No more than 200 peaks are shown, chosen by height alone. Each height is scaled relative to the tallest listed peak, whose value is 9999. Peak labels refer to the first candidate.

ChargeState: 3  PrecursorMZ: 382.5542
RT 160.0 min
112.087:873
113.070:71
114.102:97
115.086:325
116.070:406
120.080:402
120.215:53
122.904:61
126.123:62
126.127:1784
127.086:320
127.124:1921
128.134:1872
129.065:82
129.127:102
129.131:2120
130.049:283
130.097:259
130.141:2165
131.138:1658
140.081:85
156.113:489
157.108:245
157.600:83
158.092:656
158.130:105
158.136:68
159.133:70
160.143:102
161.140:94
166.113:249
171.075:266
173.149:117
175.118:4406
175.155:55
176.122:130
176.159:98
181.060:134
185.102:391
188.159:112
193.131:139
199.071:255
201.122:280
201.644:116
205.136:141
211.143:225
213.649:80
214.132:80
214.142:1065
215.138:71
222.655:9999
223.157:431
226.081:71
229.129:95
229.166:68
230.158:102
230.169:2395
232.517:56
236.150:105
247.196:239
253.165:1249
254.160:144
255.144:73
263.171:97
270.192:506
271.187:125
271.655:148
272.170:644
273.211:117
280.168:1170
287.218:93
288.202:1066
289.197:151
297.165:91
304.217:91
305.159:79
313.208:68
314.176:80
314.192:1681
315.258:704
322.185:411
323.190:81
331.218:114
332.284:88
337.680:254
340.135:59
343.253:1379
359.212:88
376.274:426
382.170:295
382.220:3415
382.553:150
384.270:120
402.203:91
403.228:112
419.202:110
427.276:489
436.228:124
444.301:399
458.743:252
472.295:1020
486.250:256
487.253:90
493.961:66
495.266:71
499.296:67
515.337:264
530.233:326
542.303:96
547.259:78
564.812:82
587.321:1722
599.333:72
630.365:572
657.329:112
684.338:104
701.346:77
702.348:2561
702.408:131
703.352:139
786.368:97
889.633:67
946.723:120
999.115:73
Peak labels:
- 175.12: y1 +R
- 331.22: y2 +R
- 166.11: y2^2
- 444.30: y3 +I
- 222.66: y3^2
- 280.17: y4^2 +D
- 337.68: y5^2 +D
- 402.20: y6^2 +E
- 343.25: b1 +[TMT6plex]-L
- 472.30: b2 +E
- 587.32: b3 +D
- 702.35: b4 +D
- 157.11: y1-H2O
- 158.09: y1-NH3
- 313.21: y2-H2O
- 314.19: y2-NH3
- 157.60: y2-NH3^2
- 427.28: y3-NH3
- 214.14: y3-NH3^2
- 542.30: y4-NH3
- 271.66: y4-NH3^2
- 657.33: y5-NH3
- 786.37: y6-NH3
- 684.34: b4-H2O
- 315.26: a1
- 382.55: precursor^3
- 270.19: internal-IR
- 112.09: immonium R-NH3
- 230.17: cleaved tag
- 126.12: tag reporter
- 126.13: tag reporter
- 127.12: tag reporter
- 128.13: tag reporter
- 129.13: tag reporter
- 129.13: tag reporter
- 130.14: tag reporter
- 131.14: tag reporter
- 176.12: y1 M+1
- 223.16: y3^2 M+1
- 703.35: b4 M+1
Best match: [TMT6plex]-LEDDIRR, almost certain
Modifications: a TMT 6/10/11-plex tag on the N-terminus
Backbone bonds with an ion: 6 of 6
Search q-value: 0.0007
Measured neutral mass: 1144.641 Da

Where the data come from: In terms of species, the sample is from Chlamydomonas reinhardtii. Recorded for this sample: method: TMT 6-plex, Q Exactive Plus. The proteins underwent trypsin digestion. The peptide ions were fragmented by HCD.